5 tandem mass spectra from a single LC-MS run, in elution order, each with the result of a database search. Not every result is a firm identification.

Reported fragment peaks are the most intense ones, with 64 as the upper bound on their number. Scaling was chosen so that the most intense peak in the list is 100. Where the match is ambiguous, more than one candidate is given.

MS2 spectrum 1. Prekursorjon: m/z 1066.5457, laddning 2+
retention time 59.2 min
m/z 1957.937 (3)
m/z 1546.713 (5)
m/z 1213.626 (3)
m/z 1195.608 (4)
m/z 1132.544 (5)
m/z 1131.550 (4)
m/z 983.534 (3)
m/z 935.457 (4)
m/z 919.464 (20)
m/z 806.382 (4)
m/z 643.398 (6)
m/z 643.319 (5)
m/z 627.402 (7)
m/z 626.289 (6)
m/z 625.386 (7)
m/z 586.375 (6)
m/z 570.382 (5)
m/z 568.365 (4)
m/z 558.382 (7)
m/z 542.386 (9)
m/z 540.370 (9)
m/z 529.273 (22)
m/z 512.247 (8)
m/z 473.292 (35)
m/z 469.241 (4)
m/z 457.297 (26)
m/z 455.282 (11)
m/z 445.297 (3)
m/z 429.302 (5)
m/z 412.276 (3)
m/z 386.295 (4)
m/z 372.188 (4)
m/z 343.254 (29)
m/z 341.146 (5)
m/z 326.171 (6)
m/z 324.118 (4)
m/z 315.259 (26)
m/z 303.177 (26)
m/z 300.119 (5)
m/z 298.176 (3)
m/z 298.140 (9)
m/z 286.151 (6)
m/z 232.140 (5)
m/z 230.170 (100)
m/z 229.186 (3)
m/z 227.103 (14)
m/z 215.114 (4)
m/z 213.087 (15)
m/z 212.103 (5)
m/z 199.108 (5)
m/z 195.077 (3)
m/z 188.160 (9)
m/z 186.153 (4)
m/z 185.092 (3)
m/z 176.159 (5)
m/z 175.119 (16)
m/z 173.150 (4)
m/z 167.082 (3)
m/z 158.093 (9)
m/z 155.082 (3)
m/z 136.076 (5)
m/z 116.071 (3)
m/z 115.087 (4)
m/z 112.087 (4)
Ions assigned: none
Proposed peptides: unassigned
Neutral mass: 2131.077 Da

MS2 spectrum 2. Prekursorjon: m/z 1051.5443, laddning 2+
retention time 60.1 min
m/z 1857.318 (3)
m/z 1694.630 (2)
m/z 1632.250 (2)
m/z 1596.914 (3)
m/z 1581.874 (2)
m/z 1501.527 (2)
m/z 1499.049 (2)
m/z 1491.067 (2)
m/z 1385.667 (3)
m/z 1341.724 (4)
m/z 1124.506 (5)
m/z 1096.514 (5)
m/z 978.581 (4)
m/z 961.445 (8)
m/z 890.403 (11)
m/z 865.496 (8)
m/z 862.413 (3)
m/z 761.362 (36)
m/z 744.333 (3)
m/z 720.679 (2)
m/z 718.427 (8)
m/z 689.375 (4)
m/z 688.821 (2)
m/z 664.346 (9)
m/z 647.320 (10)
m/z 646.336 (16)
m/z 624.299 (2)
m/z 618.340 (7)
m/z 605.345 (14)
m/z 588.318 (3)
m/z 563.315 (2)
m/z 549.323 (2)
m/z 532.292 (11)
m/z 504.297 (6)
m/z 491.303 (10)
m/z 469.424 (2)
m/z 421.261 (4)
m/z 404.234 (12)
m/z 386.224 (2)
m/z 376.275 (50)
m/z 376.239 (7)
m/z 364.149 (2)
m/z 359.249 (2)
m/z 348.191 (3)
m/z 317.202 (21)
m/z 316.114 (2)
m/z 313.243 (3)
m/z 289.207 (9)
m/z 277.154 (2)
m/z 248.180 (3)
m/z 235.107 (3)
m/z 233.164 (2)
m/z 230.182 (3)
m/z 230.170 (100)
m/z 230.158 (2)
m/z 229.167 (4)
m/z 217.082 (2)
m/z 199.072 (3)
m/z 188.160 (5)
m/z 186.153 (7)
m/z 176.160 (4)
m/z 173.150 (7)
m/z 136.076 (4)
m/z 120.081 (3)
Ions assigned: y1 at 376.28 | y2 at 491.30 | y3 at 605.35 | y4 at 718.43 | y5 at 865.50 | y6 at 978.58 | y9 at 1341.72 | b1 at 317.20 | b2 at 404.23 | b3 at 532.29 | b4 at 646.34 | b5 at 761.36 | b6 at 890.40 | b7 at 961.45 | b8 at 1124.51 | y1-NH3 at 359.25 | y3-NH3 at 588.32 | b2-H2O at 386.22 | b5-NH3 at 744.33 | a1 at 289.21 | a2 at 376.24 | a3 at 504.30 | a4 at 618.34 | a6 at 862.41 | a8 at 1096.51 | internal AY at 235.11 | internal YL at 277.15 | internal N[Deamidated]EA at 316.11 | internal AYL at 348.19 | internal EAY at 364.15 | immonium F at 120.08 | immonium Y at 136.08 | cleaved tag at 230.17
Proposed peptides: {"[TMT6plex]-SSQNN[Deamidated]EAYLFINDK[TMT6plex]": "95%"}
Matched intensity: 79% | Taxon: Pisum sativum | Neutral mass: 2101.074 Da

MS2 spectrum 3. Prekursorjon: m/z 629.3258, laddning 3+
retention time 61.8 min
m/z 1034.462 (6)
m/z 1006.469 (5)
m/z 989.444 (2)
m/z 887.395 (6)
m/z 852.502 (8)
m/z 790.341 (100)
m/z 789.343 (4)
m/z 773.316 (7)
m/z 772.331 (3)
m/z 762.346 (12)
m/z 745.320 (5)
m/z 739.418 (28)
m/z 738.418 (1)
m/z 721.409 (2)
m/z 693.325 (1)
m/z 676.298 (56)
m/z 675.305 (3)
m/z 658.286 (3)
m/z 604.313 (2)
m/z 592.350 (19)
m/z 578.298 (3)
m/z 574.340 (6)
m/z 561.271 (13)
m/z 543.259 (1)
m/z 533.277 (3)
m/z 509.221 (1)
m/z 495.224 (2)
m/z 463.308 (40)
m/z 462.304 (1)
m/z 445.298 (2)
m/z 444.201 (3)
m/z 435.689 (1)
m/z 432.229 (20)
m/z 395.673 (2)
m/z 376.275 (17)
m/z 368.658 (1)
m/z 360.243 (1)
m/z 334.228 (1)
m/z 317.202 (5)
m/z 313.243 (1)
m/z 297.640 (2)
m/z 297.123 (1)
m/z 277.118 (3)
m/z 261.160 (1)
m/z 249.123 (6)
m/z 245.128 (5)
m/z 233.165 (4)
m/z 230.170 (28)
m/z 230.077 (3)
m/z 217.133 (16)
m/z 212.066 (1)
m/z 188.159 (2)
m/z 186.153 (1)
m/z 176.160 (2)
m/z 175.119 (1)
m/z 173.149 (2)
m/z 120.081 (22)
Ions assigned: y1 at 376.28 | y2 at 463.31 | y3 at 592.35 | y4 at 739.42 | y5 at 852.50 | b1 at 317.20 | b2 at 432.23 | b3 at 561.27 | b4 at 676.30 | b5 at 790.34 | b6 at 887.40 | b7 at 1034.46 | y2-H2O at 445.30 | y3-H2O at 574.34 | y4-H2O at 721.41 | b3-H2O at 543.26 | b4-H2O at 658.29 | b5-H2O at 772.33 | b5-NH3 at 773.32 | a3 at 533.28 | a5 at 762.35 | a7 at 1006.47 | internal PF-CO at 217.13 | internal DN at 230.08 | internal FI-CO at 233.17 | internal PF at 245.13 | internal FE-CO at 249.12 | internal FI at 261.16 | internal FE at 277.12 | immonium F at 120.08 | cleaved tag at 230.17
Proposed peptides: {"[TMT6plex]-SDQ[Deamidated]DNPFIFESK[TMT6plex]": "99%"}
Matched intensity: 90% | Neutral mass: 1884.956 Da

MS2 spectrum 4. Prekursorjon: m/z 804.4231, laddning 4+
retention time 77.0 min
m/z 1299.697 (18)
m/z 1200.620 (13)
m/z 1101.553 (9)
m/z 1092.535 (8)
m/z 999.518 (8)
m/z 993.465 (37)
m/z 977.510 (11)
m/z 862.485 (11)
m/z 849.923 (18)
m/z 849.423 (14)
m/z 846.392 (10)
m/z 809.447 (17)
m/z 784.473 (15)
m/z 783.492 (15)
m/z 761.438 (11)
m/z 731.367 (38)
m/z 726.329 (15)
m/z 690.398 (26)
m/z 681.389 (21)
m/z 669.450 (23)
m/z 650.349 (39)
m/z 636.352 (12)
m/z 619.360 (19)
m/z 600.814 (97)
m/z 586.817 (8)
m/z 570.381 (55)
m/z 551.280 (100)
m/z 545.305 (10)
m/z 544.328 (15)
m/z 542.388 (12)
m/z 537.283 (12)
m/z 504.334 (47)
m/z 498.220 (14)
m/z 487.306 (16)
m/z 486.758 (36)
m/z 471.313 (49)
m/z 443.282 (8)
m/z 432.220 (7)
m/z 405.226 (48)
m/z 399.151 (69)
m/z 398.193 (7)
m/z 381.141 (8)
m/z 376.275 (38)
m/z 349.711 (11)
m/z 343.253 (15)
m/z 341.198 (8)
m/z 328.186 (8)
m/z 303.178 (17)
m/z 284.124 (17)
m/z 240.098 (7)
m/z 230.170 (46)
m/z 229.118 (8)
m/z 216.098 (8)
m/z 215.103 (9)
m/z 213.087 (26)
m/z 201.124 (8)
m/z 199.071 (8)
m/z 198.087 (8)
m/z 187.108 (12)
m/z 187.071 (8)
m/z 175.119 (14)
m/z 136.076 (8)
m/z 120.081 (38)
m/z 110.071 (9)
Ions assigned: y1 at 376.28 | y2 at 504.33 | y3 at 619.36 | y4 at 690.40 | y5 at 761.44 | y6 at 862.49 | y7 at 977.51 | b2 at 443.28 | b3 at 544.33 | b4 at 681.39 | b4++ at 341.20 | b5 at 809.45 | b5++ at 405.23 | b6++ at 486.76 | b7 at 1101.55 | b7++ at 551.28 | b8 at 1200.62 | b8++ at 600.81 | b9 at 1299.70 | b9++ at 650.35 | b13++ at 849.42 | y2-NH3 at 487.31 | y8-NH3++ at 537.28 | y9-NH3++ at 586.82 | internal DA at 187.07 | internal DV-CO at 187.11 | internal VT at 201.12 | internal PD at 213.09 | internal DV at 215.10 | internal EV at 229.12 | internal PDA at 284.12 | internal EVV at 328.19 | internal PDAD at 399.15 | internal PDADV at 498.22 | immonium H at 110.07 | immonium Y at 136.08 | cleaved tag at 230.17 | b13++ isotope at 849.92
Proposed peptides: {"[TMT6plex]-NVTHQYEVVPDADVLDVLDTAADQK[TMT6plex] as its M+1 isotope": "99%"}
Matched intensity: 67% | Taxon: Pisum sativum | Neutral mass: 3213.663 Da (M+1 peak)

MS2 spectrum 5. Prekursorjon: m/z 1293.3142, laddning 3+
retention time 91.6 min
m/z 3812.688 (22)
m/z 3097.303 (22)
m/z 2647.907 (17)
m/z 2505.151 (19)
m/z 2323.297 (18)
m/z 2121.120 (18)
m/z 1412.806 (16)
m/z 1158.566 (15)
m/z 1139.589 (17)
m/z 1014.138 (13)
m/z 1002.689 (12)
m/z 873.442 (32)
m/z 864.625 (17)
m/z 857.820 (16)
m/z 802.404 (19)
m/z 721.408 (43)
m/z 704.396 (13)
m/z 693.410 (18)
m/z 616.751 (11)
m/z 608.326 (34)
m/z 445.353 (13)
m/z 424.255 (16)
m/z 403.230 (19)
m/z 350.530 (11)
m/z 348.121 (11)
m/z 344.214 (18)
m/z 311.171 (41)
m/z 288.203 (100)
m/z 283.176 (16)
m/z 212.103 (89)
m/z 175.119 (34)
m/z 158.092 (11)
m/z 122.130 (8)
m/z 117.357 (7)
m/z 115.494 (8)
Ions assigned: y1 at 175.12 | y2 at 288.20 | y3 at 403.23 | y8 at 802.40 | y9 at 873.44 | b2 at 344.21 | b4 at 608.33 | b5 at 721.41 | y1-NH3 at 158.09 | a5 at 693.41 | internal PNV at 311.17 | internal PNVI at 424.26
Proposed peptides: {"[TMT6plex]-GGYTISDNSSNNEPNVILIGTGSELEIAAAAADDLR as its M+1 isotope": "25%", "[TMT6plex]-GGYTISDNSSNN[Deamidated]EPNVILIGTGSELEIAAAAADDLR": "10%", "[TMT6plex]-GGYTISDNSSNNEPN[Deamidated]VILIGTGSELEIAAAAADDLR": "10%", "[TMT6plex]-GGYTISDN[Deamidated]SSNNEPNVILIGTGSELEIAAAAADDLR": "5%"}
The extra dalton could be deamidation or an isotope peak.
Neutral mass: 3876.921 Da (M+1 peak)

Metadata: The material is from Lathyrus oleraceus subsp. oleraceus. Sample conditions: material: seed protein isolate. The protease used was trypsin. Recorded with HCD fragmentation (instrument: Q Exactive).